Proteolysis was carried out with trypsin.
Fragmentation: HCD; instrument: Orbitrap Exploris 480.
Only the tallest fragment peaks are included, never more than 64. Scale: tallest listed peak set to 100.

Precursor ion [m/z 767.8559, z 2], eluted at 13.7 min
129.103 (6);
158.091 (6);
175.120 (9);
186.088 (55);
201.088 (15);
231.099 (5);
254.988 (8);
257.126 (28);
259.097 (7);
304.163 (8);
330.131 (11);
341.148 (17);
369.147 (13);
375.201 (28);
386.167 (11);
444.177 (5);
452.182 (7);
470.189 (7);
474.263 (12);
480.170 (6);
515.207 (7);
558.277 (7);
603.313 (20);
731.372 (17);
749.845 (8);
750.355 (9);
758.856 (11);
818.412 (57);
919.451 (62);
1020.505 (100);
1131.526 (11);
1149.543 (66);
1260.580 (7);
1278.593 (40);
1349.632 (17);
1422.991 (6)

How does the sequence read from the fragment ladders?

Taking the precursor at m/z 767.8559 with its charge of 2+, we get a neutral mass of 1533.697 Da.

y series, reading in from the C-terminus, initial value water plus a proton (19.018):
y1 175.120: +156.102 = R
y2 304.163: +129.043 = E
y3 375.201: +71.038 = A
y4 474.263: +99.062 = V
y5 603.313: +129.050 = E
y6 731.372: +128.059 = Q
y7 818.412: +87.040 = S
y8 919.451: +101.039 = T
y9 1020.505: +101.054 = T
y10 1149.543: +129.038 = E
y11 1278.593: +129.050 = E
y12 1349.632: +71.039 = A
Whole peptide (MH+) minus the last y ion: 185.07 = tentatively A + N, or G + Q, order unknown

b ions read from the N-terminal end; the starting point is a proton (1.007):
b2 186.088: +185.081 = tentatively A + N, or G + Q, order unknown
b3 257.126: +71.038 = A
b4 386.167: +129.041 = E
b5 515.207: +129.040 = E

These steps get as far as [185.081]AEETTSQEVAER, leaving the gaps open.

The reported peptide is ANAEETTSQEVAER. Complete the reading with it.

185.081 Da is AN, whose residues add up to 185.080.
The peptide's calculated mass is 1533.691 Da.

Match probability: 99%
Ion assignments: 1020.505 -> y(9), 1149.543 -> y(10), 919.451 -> y(8), 818.412 -> y(7), 186.088 -> b(2), 1278.593 -> y(11), 375.201 -> y(3), 257.126 -> b(3), 603.313 -> y(5), 731.372 -> y(6), 1349.632 -> y(12), 201.088 -> int AE, 369.147 -> b(4)-NH3, 474.263 -> y(4), 758.856 -> p-H2O²⁺, 1131.526 -> y(10)-H2O, 330.131 -> int AEE, 386.167 -> b(4), 175.120 -> y(1), 304.163 -> y(2), 515.207 -> b(5), 1260.580 -> y(11)-H2O, 158.091 -> a(2), 444.177 -> int NAEE, 231.099 -> int ET